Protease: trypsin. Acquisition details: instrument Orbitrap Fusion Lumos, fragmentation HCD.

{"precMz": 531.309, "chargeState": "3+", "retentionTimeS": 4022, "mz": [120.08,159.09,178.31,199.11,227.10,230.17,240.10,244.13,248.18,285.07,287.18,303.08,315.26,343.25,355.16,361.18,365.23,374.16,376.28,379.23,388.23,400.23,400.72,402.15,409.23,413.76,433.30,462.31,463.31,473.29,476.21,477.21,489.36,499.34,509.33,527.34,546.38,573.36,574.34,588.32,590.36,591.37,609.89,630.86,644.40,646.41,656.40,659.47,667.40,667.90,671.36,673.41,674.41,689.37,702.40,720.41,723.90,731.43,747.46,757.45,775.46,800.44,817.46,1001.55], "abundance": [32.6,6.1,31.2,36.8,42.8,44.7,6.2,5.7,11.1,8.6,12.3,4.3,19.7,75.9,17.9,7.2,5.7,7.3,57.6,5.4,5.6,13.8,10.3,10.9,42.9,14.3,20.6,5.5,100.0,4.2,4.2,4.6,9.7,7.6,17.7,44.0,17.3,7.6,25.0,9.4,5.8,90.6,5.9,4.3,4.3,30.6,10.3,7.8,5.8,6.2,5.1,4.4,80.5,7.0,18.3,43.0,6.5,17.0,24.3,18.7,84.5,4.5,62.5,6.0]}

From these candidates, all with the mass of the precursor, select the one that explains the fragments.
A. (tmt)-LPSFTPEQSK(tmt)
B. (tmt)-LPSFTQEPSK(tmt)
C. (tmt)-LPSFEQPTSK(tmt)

Final answer: A, (tmt)-LPSFTPEQSK(tmt).

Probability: 0.99
Peak assignments:
120.08,F immonium
199.11,int TP
227.10,int PE
230.17,cleaved tag
287.18,y3-H2O++
315.26,a1
343.25,b1
355.16,int PEQ
376.28,y1
400.23,y5-H2O++
400.72,y5-NH3++
409.23,y5++
463.31,y2
499.34,a3
509.33,b3-H2O
527.34,b3
573.36,y3-H2O
574.34,y3-NH3
591.37,y3
646.41,a4
656.40,b4-H2O
674.41,b4
702.40,y4-H2O
720.41,y4
747.46,a5
757.45,b5-H2O
775.46,b5
800.44,y5-NH3
817.46,y5
1001.55,b7